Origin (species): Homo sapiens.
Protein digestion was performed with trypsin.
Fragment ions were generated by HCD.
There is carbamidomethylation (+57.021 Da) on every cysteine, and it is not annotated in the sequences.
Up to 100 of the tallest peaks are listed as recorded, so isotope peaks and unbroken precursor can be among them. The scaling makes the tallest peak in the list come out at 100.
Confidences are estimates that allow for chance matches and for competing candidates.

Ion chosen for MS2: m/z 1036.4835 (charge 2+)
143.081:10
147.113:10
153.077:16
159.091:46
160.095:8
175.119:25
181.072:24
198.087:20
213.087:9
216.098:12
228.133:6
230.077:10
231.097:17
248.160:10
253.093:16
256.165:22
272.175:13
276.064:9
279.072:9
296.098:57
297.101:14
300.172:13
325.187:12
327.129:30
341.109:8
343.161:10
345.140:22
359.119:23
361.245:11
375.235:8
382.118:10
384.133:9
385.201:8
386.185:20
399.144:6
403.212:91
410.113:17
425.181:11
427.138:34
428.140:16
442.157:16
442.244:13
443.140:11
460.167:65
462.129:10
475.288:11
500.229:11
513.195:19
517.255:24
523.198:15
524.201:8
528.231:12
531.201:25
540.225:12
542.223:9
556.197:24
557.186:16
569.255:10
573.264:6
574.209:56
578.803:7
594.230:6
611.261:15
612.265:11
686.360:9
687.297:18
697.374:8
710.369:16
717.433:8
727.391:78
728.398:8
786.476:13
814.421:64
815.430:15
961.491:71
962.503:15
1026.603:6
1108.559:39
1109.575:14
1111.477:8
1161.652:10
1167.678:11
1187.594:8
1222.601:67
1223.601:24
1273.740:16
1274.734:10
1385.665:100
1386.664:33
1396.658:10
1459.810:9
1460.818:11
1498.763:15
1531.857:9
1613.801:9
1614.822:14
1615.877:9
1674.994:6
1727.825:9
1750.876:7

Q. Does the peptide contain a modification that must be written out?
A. Yes. Present: carbamylation on the N-terminus.

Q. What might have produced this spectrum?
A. (+43.01)-ATENDIYNFFSPLNPMR, 0.98

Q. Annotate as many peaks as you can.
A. 175.119 = y1, 403.212 = y3, 517.255 = y4, 727.391 = y6, 814.421 = y7, 961.491 = y8, 1108.559 = y9, 1222.601 = y10, 1385.665 = y11, 1727.825 = y14, 216.098 = b2, 345.140 = b3, 574.209 = b5, 687.297 = b6, 1111.477 = b9, 385.201 = y3-H2O, 386.185 = y3-NH3, 500.229 = y4-NH3, 710.369 = y6-NH3, 198.087 = b2-H2O, 327.129 = b3-H2O, 442.157 = b4-NH3, 556.197 = b5-H2O, 557.186 = b5-NH3, 213.087 = internal-TE-H2O, 228.133 = internal-LN, 230.077 = internal-ND, 231.097 = internal-TE, 325.187 = internal-PLN, 341.109 = internal-END-H2O, 343.161 = internal-NDI, 359.119 = internal-END, 425.181 = internal-YNF, 460.167 = internal-TEND, 728.398 = y6 isotope, 815.430 = y7 isotope, 1223.601 = y10 isotope, 1386.664 = y11 isotope

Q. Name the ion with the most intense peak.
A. The ion at m/z 1385.665 is y11, corresponding to the last 11 residues (YNFFSPLNPMR), charge 1+.

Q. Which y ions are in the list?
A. y1, y3, y4, y6, y7, y8, y9, y10, y11 and y14.

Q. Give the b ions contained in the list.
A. b2, b3, b5, b6 and b9.

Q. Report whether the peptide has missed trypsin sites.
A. Count: 0.